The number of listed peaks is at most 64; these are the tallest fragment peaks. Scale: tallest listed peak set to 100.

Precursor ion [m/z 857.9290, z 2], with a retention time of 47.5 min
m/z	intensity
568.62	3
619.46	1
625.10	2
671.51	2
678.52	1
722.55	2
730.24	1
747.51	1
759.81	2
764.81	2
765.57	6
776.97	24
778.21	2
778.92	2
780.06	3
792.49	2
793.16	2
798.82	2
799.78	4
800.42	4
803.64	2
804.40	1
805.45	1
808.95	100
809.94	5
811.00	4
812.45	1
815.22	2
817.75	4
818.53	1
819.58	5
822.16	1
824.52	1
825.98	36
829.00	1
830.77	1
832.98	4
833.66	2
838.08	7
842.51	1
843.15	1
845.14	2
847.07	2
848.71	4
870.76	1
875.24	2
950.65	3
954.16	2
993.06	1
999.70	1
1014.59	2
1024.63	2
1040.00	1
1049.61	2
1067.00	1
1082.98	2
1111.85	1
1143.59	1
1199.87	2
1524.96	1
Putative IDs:
* [+229.1629]-RLS[+79.9663]GGAVPSASM[+15.9949]TR 70%
* [+229.1629]-RLSGGAVPSAS[+79.9663]M[+15.9949]TR 10%
* [+229.1629]-RLSGGAVPS[+79.9663]ASM[+15.9949]TR 5%
* another sequence or form 15%
These differ only in where the modification sits.
Organism: Mus musculus
Peak identities for the first candidate: y7 765.57 | y11 1049.61 | b7 950.65 | b3-H3PO4 568.62 | b6-H2O 833.66 | p-H3PO4^2 808.95

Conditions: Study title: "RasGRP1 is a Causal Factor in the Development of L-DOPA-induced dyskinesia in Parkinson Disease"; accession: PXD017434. organism=Mus musculus. Recorded for this sample: material: striatum; treatment: L-DOPA; extract: phosphopeptide enrichment (Fe-NTA). Digested with trypsin. The instrument was Orbitrap Fusion, and the fragmentation method was CID. Fragment masses are of low resolution, good to about 0.5 m/z.